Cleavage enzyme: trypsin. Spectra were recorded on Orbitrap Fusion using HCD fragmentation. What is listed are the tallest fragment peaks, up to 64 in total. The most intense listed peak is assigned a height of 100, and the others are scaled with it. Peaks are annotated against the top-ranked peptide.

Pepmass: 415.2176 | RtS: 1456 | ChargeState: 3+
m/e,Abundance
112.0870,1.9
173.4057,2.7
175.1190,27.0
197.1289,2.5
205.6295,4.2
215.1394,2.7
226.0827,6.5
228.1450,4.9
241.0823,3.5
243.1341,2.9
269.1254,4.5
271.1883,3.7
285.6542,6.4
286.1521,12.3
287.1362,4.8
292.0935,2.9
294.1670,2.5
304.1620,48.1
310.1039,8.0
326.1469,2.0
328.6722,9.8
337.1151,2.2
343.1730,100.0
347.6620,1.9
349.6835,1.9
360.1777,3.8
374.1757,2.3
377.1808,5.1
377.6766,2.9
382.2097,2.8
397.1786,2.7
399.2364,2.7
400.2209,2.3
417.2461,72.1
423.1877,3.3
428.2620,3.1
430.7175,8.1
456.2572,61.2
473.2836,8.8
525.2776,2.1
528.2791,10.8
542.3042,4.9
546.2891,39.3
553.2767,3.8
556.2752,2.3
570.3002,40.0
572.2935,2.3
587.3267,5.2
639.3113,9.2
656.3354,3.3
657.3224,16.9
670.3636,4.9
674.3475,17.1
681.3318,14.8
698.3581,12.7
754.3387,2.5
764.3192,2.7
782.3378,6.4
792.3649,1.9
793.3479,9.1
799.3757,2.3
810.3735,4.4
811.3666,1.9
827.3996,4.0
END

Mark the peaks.
175.1190 [y1]; 304.1620 [y2]; 417.2461 [y3]; 546.2891 [y4]; 674.3475 [y5]; 228.1450 [b2]; 343.1730 [b3]; 456.2572 [b4]; 570.3002 [b5]; 285.6542 [b5^2]; 698.3581 [b6]; 349.6835 [b6^2]; 827.3996 [b7]; 286.1521 [y2-H2O]; 287.1362 [y2-NH3]; 399.2364 [y3-H2O]; 400.2209 [y3-NH3]; 528.2791 [y4-H2O]; 656.3354 [y5-H2O]; 657.3224 [y5-NH3]; 328.6722 [y5-H2O^2]; 326.1469 [b3-NH3]; 553.2767 [b5-NH3]; 681.3318 [b6-NH3]; 810.3735 [b7-NH3]; 428.2620 [a4]; 542.3042 [a5]; 670.3636 [a6]; 215.1394 [EL-CO internal]; 243.1341 [EL internal]; 112.0870 [immonium R-NH3]

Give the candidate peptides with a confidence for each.
RADLNQELER, firm

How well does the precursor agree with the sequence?
The error is -0.6 ppm relative to the theoretical m/z of 415.2178.

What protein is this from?
Uncharacterized protein (FEAC_09580, A0A0D8FVX7), residues 66 to 75.